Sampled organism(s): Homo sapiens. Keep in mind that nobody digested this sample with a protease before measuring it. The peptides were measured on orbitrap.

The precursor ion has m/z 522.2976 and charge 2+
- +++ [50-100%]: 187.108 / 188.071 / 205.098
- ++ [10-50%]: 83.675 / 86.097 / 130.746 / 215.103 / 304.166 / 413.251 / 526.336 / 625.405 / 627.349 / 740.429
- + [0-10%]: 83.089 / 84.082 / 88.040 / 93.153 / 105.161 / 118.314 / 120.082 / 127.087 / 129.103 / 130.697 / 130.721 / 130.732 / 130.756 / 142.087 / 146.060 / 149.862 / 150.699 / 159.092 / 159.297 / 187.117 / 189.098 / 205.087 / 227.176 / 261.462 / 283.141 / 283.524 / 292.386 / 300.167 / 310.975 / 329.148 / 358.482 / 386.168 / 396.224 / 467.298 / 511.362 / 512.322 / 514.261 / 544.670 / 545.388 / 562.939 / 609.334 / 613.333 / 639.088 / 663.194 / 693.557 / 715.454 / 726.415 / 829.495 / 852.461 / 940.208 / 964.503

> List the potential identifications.
DVNGKIIVW, probability 99%

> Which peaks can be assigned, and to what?
205.098 [y1], 304.166 [y2], 715.454 [y6], 829.495 [y7], 215.103 [b2], 329.148 [b3], 386.168 [b4], 514.261 [b5], 627.349 [b6], 740.429 [b7], 512.322 [y4-H2O], 609.334 [b6-H2O], 88.040 [a1], 187.108 [a2], 227.176 [II internal], 300.167 [NGK internal], 413.251 [NGKI internal], 84.082 [K-NH3 immonium], 86.097 [L/I immonium], 159.092 [W immonium]

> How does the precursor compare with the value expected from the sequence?
Expected m/z 522.2978; deviation -0.5 ppm.

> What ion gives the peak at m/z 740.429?
Peak m/z 740.429 -> b7: the first 7 residues (DVNGKII), charge 1+.